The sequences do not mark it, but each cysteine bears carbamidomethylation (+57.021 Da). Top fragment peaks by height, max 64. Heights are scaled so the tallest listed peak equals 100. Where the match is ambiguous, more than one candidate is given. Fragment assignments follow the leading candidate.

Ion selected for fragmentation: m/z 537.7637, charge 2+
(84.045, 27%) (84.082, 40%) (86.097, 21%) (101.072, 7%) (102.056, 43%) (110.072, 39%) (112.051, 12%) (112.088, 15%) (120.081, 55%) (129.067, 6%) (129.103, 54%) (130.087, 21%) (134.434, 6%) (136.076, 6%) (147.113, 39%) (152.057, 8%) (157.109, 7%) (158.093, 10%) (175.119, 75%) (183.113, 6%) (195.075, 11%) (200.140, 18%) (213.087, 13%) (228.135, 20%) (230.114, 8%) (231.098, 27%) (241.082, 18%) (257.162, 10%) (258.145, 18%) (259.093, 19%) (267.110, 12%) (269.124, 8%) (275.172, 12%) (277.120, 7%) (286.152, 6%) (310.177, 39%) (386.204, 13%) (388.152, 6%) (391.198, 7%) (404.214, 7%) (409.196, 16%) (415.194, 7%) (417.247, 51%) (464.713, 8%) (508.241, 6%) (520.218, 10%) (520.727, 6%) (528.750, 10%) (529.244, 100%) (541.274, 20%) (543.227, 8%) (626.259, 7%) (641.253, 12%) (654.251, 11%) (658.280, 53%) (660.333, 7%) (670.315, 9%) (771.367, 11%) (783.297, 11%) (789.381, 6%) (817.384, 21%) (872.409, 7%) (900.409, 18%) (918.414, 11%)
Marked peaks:
- 84.045: immonium E-H2O
- 86.097: immonium L/I
- 101.072: immonium Q
- 102.056: immonium E
- 112.088: immonium R-NH3
- 157.109: y1-H2O
- 158.093: y1-NH3
- 175.119: y1
- 269.124: b2-NH3
- 286.152: b2
- 415.194: b3
- 417.247: y3
- 641.253: b5-NH3
- 658.280: b5
- 660.333: y5
- 771.367: b6
- 789.381: y6
- 872.409: a7
- 900.409: b7
- 918.414: y7
Possible peptides:
  REEQDLER, probability 0.99
Mods: none; Formula: C42H71N15O18; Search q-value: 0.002; Source protein: Uroporphyrinogen decarboxylase (UROD, P06132); Position in protein: 113-120; Order not shown by the fragments: Q4-D5

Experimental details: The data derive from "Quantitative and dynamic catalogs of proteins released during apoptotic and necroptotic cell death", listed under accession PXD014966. The sample derives from Homo sapiens. Recorded for this sample: treatment: vehicle (DMSO); time: 7 h; method: label-free. Protease for the digest: trypsin. MS/MS fragmentation: HCD.